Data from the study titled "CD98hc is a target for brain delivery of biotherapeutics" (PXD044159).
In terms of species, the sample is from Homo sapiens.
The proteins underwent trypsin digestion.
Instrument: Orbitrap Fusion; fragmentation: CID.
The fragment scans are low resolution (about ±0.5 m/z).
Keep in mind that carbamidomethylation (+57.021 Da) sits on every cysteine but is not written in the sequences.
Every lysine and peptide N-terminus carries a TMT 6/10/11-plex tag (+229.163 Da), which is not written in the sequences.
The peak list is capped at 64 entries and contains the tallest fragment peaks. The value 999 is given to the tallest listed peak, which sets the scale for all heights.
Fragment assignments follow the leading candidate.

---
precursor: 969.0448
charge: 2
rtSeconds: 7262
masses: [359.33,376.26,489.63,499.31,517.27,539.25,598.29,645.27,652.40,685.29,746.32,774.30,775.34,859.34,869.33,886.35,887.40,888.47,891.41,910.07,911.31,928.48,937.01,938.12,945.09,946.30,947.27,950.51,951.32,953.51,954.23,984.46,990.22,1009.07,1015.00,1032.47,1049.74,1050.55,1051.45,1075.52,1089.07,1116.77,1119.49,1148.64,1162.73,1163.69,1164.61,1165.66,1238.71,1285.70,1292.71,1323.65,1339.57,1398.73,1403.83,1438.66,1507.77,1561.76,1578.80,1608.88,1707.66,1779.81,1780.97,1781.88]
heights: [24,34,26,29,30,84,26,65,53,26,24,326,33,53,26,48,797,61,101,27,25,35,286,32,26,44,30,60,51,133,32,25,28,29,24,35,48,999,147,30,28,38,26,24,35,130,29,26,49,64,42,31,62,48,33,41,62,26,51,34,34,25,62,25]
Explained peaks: 1050.55 -> y7, 887.40 -> b6, 774.30 -> b5, 1051.45 -> y7 13C, 953.51 -> y6, 1163.69 -> y8, 539.25 -> y2, 645.27 -> b4, 1285.70 -> b10, 1507.77 -> y11, 888.47 -> b6 13C, 652.40 -> y3, 1578.80 -> y12, 1398.73 -> b11, 1292.71 -> y9, 376.26 -> y1, 775.34 -> b5 13C, 517.27 -> b3, 499.31 -> b3-H2O, 1164.61 -> y8 13C, 869.33 -> b6-H2O, 984.46 -> b7, 746.32 -> a5
Leading candidate: EASQELPPGFLYK
ID confidence: 99%
Modifications: only the fixed ones | Molecular formula: C85[13C]8H143N17[15N]2O25 | Backbone bonds with an ion: 10 of 12 | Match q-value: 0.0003 | Taxon: Homo sapiens | Observed mass: 1936.075 Da | Order not fixed by the main ion series: P8-F10